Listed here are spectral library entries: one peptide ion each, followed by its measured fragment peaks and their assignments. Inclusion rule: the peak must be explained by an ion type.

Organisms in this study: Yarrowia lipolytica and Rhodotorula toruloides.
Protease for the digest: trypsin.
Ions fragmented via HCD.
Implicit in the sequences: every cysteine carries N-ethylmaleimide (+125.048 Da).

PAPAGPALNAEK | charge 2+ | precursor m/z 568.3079
129.101 4 y1-H2O
130.085 3 y1-NH3
141.101 26 a2
147.111 5 y1
169.096 28 b2
226.117 7 int(PAG)
266.149 3 b3
371.707 4 y7++
461.232 3 y4
484.263 100 y10++
519.781 8 y11++
559.308 3 precursor-H2O++
742.409 13 y7
799.429 36 y8
870.469 18 y9
967.519 37 y10
1038.561 5 y11
Match probability: 0.99

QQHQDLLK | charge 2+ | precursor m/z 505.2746
110.070 10 imm(H)
129.101 16 y1-H2O
130.085 14 y1-NH3
147.112 29 y1
239.113 6 b2-H2O
260.196 11 y2
310.132 8 b5-H2O++
366.673 9 b6-H2O++
373.280 11 y3
377.157 10 b3-NH3
377.216 18 y6++
496.269 94 precursor-H2O++
496.762 100 precursor-NH3++
616.366 13 y5
619.258 12 b5-H2O
620.243 22 b5-NH3
732.343 10 b6-H2O
733.329 19 b6-NH3
753.425 22 y6
845.425 8 b7-H2O
846.413 7 b7-NH3
863.440 5 b7
Match probability: 0.99